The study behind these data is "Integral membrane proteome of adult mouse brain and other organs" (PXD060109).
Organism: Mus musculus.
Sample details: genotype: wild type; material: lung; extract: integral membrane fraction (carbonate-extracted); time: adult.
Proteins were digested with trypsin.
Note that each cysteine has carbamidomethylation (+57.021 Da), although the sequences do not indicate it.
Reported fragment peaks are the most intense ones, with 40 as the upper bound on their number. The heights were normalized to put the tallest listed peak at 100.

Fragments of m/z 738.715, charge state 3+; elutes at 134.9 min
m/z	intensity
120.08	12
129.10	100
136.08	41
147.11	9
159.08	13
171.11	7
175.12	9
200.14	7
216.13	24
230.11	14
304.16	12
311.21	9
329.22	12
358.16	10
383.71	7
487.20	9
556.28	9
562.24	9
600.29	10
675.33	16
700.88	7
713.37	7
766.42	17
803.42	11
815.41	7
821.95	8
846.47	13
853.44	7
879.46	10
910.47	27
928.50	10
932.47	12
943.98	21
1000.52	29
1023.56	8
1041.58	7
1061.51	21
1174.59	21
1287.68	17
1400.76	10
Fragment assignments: y1 +K at 147.11 | y4 +YM(ox)V at 556.28 | y6 +PI at 766.42 | y6 2+ at 383.71 | y7 +S at 853.44 | y8 +G at 910.47 | y9 +L at 1023.56 | b2 +SA at 159.08 | b3 +A at 230.11 | y1-H2O at 129.10 | y3-CH4SO at 329.22 | y8-CH4SO at 846.47 | immonium Y at 136.08
Putative peptide: SAAAGALAGVMGAYLGSPIYM(ox)VK
Conf.: fairly confident
PTMs: oxidation on M21 | Calculated mass: 2213.1224 Da | Matched intensity: 45% | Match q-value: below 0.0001 | Protein match: Solute carrier family 25 member 35 (Slc25a35, Q5SWT3) | Precursor neutral mass: 2213.123 Da